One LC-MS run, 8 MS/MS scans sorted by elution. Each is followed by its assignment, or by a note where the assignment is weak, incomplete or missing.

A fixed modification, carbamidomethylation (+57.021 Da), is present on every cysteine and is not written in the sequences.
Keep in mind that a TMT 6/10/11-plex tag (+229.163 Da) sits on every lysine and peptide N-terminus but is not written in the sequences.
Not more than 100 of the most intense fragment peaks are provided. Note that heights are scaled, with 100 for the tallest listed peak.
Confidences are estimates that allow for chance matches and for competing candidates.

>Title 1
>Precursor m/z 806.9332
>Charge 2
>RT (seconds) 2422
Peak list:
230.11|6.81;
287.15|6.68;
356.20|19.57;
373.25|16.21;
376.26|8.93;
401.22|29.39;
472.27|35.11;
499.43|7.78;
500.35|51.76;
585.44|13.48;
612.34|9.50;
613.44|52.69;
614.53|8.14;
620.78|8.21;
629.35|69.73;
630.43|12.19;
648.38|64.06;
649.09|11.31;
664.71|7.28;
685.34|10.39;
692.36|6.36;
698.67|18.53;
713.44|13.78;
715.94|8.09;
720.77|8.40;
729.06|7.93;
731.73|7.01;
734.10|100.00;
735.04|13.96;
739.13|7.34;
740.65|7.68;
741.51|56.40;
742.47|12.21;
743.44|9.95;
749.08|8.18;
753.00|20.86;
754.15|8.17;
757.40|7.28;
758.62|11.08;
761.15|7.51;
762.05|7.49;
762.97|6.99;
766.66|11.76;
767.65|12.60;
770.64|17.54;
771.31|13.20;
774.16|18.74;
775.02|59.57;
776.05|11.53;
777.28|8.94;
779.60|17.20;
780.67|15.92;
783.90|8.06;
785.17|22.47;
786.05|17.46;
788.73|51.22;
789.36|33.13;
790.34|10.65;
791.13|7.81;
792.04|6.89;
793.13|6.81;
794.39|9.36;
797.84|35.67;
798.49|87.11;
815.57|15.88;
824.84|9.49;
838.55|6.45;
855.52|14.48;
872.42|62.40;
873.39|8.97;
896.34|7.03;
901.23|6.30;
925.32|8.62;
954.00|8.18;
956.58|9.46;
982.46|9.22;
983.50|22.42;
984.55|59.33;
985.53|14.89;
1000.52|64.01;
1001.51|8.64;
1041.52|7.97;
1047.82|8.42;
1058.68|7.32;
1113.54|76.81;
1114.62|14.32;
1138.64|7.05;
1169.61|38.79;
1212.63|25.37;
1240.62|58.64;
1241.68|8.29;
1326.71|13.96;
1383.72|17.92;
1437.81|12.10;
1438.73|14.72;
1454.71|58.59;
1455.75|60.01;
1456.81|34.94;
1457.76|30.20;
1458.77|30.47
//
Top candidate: GNVIQGGEGQAPTR (99%)
Labelled peaks: 629.35 -> y6, 872.42 -> y9 +GGE, 1000.52 -> y10 +Q, 1113.54 -> y11 +I, 1212.63 -> y12 +V, 1326.71 -> y13 +N, 287.15 -> b1 +G, 401.22 -> b2 +N, 500.35 -> b3 +V, 613.44 -> b4 +I, 741.51 -> b5 +Q, 855.52 -> b7 +GG, 984.55 -> b8 +E, 1041.52 -> b9 +G, 1169.61 -> b10 +Q, 1240.62 -> b11 +A, 1438.73 -> b13 +PT, 356.20 -> y3-NH3, 612.34 -> y6-NH3, 982.46 -> y10-H2O, 983.50 -> y10-NH3, 838.55 -> b7-NH3, 472.27 -> a3, 585.44 -> a4, 713.44 -> a5, 956.58 -> a8, 373.25 -> y3 or a2, 797.84 -> prec-H2O 2+, 614.53 -> b4 isotope, 630.43 -> y6 isotope, 742.47 -> b5 isotope, 873.39 -> y9 isotope, 985.53 -> b8 isotope, 1001.51 -> y10 isotope, 1114.62 -> y11 isotope, 1241.68 -> b11 isotope

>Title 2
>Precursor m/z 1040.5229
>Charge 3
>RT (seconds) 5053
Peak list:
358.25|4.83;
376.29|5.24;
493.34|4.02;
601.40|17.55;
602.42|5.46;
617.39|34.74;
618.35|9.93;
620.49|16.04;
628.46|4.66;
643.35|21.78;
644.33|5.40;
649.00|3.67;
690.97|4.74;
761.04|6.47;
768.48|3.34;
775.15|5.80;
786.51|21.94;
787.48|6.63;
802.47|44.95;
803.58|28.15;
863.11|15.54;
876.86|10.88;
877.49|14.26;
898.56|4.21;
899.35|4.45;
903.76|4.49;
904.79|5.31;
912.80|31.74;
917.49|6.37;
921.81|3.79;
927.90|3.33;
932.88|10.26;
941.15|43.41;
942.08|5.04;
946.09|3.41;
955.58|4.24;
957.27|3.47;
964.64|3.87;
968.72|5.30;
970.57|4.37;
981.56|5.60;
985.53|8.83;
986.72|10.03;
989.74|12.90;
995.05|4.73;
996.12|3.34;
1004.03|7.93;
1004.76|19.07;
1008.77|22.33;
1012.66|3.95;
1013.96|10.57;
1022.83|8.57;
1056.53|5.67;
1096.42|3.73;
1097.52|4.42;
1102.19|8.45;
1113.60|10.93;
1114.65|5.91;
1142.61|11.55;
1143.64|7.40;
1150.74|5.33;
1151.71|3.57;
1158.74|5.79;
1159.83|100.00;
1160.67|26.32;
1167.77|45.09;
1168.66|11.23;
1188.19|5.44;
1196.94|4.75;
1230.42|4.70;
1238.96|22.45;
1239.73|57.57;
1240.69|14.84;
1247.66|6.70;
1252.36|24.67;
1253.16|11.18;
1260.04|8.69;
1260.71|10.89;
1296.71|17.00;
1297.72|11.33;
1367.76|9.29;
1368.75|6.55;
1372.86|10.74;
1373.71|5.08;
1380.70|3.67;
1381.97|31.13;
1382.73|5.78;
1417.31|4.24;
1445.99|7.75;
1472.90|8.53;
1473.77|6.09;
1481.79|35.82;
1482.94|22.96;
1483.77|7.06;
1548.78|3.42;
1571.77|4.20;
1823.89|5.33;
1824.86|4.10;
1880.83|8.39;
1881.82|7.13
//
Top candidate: GAP[Oxidation]GDRGEAGPP[Oxidation]GPAGFAGPPGADGQP[Oxidation]GAK (70%)
Labelled peaks: 376.29 -> y1 +K, 617.39 -> y4 +P[Oxidation]GA, 802.47 -> y6 +GQ, 917.49 -> y7 +D, 1142.61 -> y10 +PGA, 1239.73 -> y11 +P, 620.49 -> y11 2+, 1296.71 -> y12 +G, 649.00 -> y12 2+, 1367.76 -> y13 +A, 1571.77 -> y15 +GF, 786.51 -> y15 2+, 955.58 -> y19 2+, 1004.03 -> y20 2+ +P, 1238.96 -> y25 2+, 1381.97 -> y28 2+ +P[Oxidation]GD, 1417.31 -> y29 2+ +A, 643.35 -> b5, 985.53 -> b8 +RGE, 493.34 -> b8 2+, 1056.53 -> b9 +A, 1113.60 -> b10 +G, 1380.70 -> b13 +PP[Oxidation]G, 690.97 -> b13 2+, 1548.78 -> b15 +PA, 775.15 -> b15 2+, 876.86 -> b17 2+ +GF, 1823.89 -> b18 +A, 912.80 -> b18 2+, 1880.83 -> b19 +G, 941.15 -> b19 2+, 989.74 -> b20 2+ +P, 1102.19 -> b23 2+ +PGA, 1159.83 -> b24 2+ +D, 1188.19 -> b25 2+ +G, 1252.36 -> b26 2+ +Q, 970.57 -> y8-H2O, 995.05 -> y20-H2O 2+, 1372.86 -> b29 2+ or y28-H2O 2+, 618.35 -> y4 isotope, 644.33 -> b5 isotope, 1114.65 -> b10 isotope, 1143.64 -> y10 isotope, 1240.69 -> y11 isotope, 1297.72 -> y12 isotope, 1368.75 -> y13 isotope, 1824.86 -> b18 isotope, 1881.82 -> b19 isotope

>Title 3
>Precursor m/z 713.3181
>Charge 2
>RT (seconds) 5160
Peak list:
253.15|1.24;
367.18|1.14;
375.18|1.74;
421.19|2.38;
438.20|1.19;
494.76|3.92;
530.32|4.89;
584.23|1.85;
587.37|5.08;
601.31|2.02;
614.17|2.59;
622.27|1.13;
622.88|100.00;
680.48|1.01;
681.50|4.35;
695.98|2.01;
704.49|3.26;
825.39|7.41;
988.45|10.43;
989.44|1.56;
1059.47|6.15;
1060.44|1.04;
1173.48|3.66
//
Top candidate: GTCNYYANAY (90%)
Labelled peaks: 253.15 -> y2 +AY, 367.18 -> y3 +N, 438.20 -> y4 +A, 601.31 -> y5 +Y, 825.39 -> b5, 988.45 -> b6 +Y, 1059.47 -> b7 +A, 1173.48 -> b8 +N, 421.19 -> y4-NH3, 584.23 -> y5-NH3, 530.32 -> b3-H2O, 704.49 -> prec-H2O 2+, 989.44 -> b6 isotope, 1060.44 -> b7 isotope

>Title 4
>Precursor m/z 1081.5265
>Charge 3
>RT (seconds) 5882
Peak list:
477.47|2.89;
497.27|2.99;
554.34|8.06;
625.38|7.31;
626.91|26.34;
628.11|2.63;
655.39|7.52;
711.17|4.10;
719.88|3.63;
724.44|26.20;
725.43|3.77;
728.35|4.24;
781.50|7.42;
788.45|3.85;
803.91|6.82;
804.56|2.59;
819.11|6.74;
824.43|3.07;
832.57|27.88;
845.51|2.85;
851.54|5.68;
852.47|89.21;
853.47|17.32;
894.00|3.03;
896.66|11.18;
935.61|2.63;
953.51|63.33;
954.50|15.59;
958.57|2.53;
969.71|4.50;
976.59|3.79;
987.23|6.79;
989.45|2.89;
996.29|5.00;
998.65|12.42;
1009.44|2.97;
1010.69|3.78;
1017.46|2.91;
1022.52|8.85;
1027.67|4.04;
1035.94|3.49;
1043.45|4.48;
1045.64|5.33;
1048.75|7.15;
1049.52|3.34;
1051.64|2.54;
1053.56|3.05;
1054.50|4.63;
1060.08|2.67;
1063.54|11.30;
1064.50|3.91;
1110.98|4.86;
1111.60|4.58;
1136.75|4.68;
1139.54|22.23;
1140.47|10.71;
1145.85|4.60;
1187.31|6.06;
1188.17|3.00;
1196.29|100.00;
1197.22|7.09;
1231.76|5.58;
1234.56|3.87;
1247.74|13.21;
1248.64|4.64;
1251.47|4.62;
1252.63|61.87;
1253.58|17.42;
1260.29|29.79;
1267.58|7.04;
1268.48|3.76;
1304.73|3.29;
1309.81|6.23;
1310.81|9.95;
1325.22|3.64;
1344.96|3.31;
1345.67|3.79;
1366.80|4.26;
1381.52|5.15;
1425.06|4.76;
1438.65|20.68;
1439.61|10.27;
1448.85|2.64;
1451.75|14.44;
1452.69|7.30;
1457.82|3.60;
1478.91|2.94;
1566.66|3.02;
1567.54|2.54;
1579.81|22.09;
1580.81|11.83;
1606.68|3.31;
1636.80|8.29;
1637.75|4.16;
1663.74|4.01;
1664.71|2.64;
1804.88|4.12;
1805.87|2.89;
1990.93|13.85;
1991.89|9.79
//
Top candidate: GPP[Oxidation]GAVGAP[Oxidation]GPQGFQGPAGEP[Oxidation]GEP[Oxidation]GQTGPAGPR (70%)
Labelled peaks: 655.39 -> y7, 953.51 -> y10 +P[Oxidation]GQ, 1139.54 -> y12 +GE, 1252.63 -> y13 +P[Oxidation], 626.91 -> y13 2+, 1438.65 -> y15 +GE, 719.88 -> y15 2+, 1606.68 -> y17 +PA, 803.91 -> y17 2+, 1663.74 -> y18 +G, 832.57 -> y18 2+, 896.66 -> y19 2+ +Q, 998.65 -> y21 2+ +GF, 1110.98 -> y23 2+ +PQ, 1196.29 -> y25 2+ +P[Oxidation]G, 1231.76 -> y26 2+ +A, 1260.29 -> y27 2+ +G, 1309.81 -> y28 2+ +V, 1478.91 -> y32 2+, 625.38 -> b5, 724.44 -> b6 +V, 781.50 -> b7 +G, 852.47 -> b8 +A, 1022.52 -> b10 +P[Oxidation]G, 1247.74 -> b12 +PQ, 1304.73 -> b13 +G, 1451.75 -> b14 +F, 1579.81 -> b15 +Q, 1636.80 -> b16 +G, 819.11 -> b16 2+, 1804.88 -> b18 +PA, 1990.93 -> b20 +GE, 1457.82 -> b30 2+, 1234.56 -> y13-H2O, 894.00 -> b18-H2O 2+, 554.34 -> y6 or b4, 725.43 -> b6 isotope, 853.47 -> b8 isotope, 954.50 -> y10 isotope, 1140.47 -> y12 isotope, 1248.64 -> b12 isotope, 1253.58 -> y13 isotope, 1439.61 -> y15 isotope, 1452.69 -> b14 isotope, 1580.81 -> b15 isotope, 1637.75 -> b16 isotope, 1664.71 -> y18 isotope, 1805.87 -> b18 isotope, 1991.89 -> b20 isotope

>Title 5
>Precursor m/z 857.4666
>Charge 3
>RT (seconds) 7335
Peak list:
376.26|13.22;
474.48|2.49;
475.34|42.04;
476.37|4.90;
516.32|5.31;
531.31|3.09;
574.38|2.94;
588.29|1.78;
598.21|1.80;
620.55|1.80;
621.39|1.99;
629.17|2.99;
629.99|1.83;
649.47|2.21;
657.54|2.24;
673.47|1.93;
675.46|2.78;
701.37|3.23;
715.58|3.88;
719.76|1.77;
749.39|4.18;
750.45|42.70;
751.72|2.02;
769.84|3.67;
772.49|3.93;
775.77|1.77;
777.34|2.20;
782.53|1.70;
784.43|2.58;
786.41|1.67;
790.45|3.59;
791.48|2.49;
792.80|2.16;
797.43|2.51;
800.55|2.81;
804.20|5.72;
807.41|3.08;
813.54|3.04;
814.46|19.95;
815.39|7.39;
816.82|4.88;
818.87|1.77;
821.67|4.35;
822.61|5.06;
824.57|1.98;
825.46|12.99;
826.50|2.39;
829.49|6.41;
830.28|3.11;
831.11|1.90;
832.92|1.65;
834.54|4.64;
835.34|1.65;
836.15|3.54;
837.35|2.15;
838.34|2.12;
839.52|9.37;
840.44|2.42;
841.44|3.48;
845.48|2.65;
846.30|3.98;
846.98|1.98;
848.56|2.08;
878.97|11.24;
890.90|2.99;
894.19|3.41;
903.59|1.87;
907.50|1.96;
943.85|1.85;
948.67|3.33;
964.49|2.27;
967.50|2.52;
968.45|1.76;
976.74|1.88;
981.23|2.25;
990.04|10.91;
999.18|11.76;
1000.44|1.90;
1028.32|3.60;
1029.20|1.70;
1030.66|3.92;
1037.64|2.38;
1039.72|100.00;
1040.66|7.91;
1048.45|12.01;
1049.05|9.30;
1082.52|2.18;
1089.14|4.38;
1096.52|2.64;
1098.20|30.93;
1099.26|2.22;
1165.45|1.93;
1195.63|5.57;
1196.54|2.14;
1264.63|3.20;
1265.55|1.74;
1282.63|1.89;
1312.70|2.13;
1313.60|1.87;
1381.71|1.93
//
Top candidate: GAGTP[Oxidation]GQPGQVSQQELDTVVK (70%)
Labelled peaks: 376.26 -> y1 +K, 475.34 -> y2 +V, 574.38 -> y3 +V, 675.46 -> y4 +T, 790.45 -> y5 +D, 878.97 -> y14 2+, 516.32 -> b4, 814.46 -> b7 +P[Oxidation]GQ, 1096.52 -> b10 +PGQ, 1195.63 -> b11 +V, 1282.63 -> b12 +S, 999.18 -> b18 2+, 1048.45 -> b19 2+ +V, 1098.20 -> b20 2+ +V, 772.49 -> y5-H2O, 797.43 -> b7-NH3, 1264.63 -> b12-H2O, 825.46 -> b15-H2O 2+, 990.04 -> b18-H2O 2+, 1039.72 -> b19-H2O 2+, 476.37 -> y2 isotope, 815.39 -> b7 isotope, 1196.54 -> b11 isotope, 1265.55 -> b12-H2O isotope

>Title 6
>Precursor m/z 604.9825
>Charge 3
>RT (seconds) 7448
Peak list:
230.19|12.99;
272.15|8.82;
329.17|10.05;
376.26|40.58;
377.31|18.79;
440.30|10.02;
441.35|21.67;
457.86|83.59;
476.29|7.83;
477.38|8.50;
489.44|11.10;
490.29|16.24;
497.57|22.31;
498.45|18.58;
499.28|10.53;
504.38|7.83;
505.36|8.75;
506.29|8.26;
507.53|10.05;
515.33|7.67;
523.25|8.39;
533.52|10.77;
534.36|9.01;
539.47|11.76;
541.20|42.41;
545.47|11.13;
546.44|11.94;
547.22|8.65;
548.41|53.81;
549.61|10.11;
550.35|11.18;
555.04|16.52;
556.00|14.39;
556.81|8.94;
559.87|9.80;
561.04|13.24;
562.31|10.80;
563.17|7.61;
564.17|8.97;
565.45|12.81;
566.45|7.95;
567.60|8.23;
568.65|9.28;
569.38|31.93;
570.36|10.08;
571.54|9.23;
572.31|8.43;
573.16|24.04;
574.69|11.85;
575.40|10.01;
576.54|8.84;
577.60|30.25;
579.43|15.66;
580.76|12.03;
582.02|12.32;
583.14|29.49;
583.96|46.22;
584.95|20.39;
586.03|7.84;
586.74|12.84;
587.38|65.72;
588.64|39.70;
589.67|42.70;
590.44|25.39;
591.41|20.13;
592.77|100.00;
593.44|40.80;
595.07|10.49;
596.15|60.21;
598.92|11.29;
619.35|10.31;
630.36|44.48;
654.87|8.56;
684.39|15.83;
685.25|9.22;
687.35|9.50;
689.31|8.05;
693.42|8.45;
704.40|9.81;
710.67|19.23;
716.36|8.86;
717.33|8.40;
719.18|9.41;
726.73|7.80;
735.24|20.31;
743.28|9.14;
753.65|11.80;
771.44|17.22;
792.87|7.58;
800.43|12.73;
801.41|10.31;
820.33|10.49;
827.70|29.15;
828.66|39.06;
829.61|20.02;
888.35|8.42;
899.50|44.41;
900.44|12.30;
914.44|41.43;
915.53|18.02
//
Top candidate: PLEDSQPLEM[Oxidation]VGPR (95%)
Labelled peaks: 272.15 -> y2 +PR, 329.17 -> y3 +G, 575.40 -> y5 +M[Oxidation]V, 704.40 -> y6 +E, 914.44 -> y8 +PL, 457.86 -> y8 2+, 565.45 -> y10 2+ +SQ, 440.30 -> b2 +PL, 569.38 -> b3 +E, 684.39 -> b4 +D, 899.50 -> b6 +SQ, 693.42 -> b10 2+, 541.20 -> a3, 687.35 -> y12 2+ or y6-NH3, 771.44 -> b5 or b12 2+, 570.36 -> b3 isotope, 685.25 -> b4 isotope, 900.44 -> b6 isotope, 915.53 -> y8 isotope

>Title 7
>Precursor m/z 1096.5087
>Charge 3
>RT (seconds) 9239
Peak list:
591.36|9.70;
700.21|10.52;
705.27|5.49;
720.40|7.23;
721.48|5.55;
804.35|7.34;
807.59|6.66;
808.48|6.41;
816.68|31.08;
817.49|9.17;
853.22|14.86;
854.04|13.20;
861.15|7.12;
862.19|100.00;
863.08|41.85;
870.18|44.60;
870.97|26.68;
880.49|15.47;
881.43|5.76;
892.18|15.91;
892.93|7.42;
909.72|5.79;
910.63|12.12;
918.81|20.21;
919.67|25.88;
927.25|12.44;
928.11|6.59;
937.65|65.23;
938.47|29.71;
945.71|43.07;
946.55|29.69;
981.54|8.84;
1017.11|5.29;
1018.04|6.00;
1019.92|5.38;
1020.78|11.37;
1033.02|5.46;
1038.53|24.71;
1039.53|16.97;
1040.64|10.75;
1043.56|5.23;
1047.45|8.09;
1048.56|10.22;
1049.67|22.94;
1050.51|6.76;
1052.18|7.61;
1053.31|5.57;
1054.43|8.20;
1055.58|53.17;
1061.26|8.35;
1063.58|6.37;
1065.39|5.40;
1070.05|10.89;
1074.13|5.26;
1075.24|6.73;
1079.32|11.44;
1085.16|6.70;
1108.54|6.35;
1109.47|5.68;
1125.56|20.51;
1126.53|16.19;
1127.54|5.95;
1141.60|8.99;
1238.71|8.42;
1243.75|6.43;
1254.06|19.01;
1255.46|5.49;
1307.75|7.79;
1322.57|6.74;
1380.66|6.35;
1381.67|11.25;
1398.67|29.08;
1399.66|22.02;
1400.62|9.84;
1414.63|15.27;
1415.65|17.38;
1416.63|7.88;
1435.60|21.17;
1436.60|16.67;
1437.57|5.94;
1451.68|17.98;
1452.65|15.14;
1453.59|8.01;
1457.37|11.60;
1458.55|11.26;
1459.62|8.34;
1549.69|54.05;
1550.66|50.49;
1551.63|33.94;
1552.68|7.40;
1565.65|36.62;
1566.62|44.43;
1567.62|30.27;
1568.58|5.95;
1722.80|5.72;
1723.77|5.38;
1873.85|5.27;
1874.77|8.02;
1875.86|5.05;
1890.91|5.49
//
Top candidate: TCVDVNECDLNP[Oxidation]NICLSGTCENTK (65%)
Labelled peaks: 591.36 -> y3 +NTK, 720.40 -> y4 +E, 880.49 -> y5 +C, 981.54 -> y6 +T, 1038.53 -> y7 +G, 1125.56 -> y8 +S, 1238.71 -> y9 +L, 1398.67 -> y10 +C, 870.18 -> y13 2+ +P[Oxidation]NI, 927.25 -> y14 2+ +N, 705.27 -> b4, 1047.45 -> b7 +VNE, 1322.57 -> b9 +CD, 1435.60 -> b10 +L, 1549.69 -> b11 +N, 945.71 -> b14 2+ +P[Oxidation]NI, 1108.54 -> y8-NH3, 1380.66 -> y10-H2O, 1381.67 -> y10-NH3, 881.43 -> y5 isotope, 1039.53 -> y7 isotope, 1126.53 -> y8 isotope, 1399.66 -> y10 isotope, 1436.60 -> b10 isotope, 1550.66 -> b11 isotope

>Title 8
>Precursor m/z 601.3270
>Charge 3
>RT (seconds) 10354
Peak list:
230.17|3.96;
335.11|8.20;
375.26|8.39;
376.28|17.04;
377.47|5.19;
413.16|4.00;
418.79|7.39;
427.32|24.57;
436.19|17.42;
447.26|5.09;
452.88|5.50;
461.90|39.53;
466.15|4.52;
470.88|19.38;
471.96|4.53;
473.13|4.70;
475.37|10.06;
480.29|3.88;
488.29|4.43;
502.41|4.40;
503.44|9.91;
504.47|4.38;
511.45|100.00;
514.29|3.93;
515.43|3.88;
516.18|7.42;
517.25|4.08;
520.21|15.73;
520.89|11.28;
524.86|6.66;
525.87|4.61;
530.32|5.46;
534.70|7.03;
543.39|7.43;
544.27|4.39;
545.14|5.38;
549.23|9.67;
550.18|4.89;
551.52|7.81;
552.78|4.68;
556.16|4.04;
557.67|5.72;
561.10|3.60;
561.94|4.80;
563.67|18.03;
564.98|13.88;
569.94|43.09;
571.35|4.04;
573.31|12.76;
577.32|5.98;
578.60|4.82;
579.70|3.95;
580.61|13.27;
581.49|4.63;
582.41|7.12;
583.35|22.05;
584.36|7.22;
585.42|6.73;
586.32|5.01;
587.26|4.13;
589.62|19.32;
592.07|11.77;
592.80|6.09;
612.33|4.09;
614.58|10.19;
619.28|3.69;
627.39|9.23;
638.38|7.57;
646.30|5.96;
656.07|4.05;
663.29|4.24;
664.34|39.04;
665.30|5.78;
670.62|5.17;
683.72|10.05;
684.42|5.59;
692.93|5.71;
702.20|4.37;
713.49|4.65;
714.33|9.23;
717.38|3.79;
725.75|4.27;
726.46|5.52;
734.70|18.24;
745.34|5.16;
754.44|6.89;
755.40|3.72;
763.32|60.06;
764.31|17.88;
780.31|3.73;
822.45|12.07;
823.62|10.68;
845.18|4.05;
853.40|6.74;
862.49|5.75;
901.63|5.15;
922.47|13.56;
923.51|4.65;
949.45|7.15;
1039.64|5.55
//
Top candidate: VP[Oxidation]TPNVSVVDLTCR (45%); or VPTP[Oxidation]NVSVVDLTCR (25%)
Labelled peaks for the first candidate: 335.11 -> y2 +CR, 436.19 -> y3 +T, 549.23 -> y4 +L, 664.34 -> y5 +D, 763.32 -> y6 +V, 862.49 -> y7 +V, 949.45 -> y8 +S, 475.37 -> y8 2+, 543.39 -> b3 +VP[Oxidation]T, 754.44 -> b5 +PN, 853.40 -> b6 +V, 470.88 -> b7 2+ +S, 1039.64 -> b8 +V, 520.21 -> b8 2+, 569.94 -> b9 2+ +V, 627.39 -> b10 2+ +D, 683.72 -> b11 2+ +L, 734.70 -> b12 2+ +T, 922.47 -> b7-H2O, 461.90 -> b7-H2O 2+, 511.45 -> b8-H2O 2+, 665.30 -> y5 isotope, 755.40 -> b5 isotope, 764.31 -> y6 isotope, 923.51 -> b7-H2O isotope

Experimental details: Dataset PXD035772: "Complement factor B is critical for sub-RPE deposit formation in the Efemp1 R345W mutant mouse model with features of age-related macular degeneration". Sample: Mus musculus. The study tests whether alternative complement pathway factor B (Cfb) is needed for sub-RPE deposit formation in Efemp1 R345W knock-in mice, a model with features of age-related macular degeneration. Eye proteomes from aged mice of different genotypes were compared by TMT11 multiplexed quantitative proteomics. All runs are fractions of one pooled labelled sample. Peptides were generated by digestion with trypsin. Recorded with CID fragmentation (instrument: Orbitrap Fusion Lumos). Fragment tolerance: 0.5 m/z.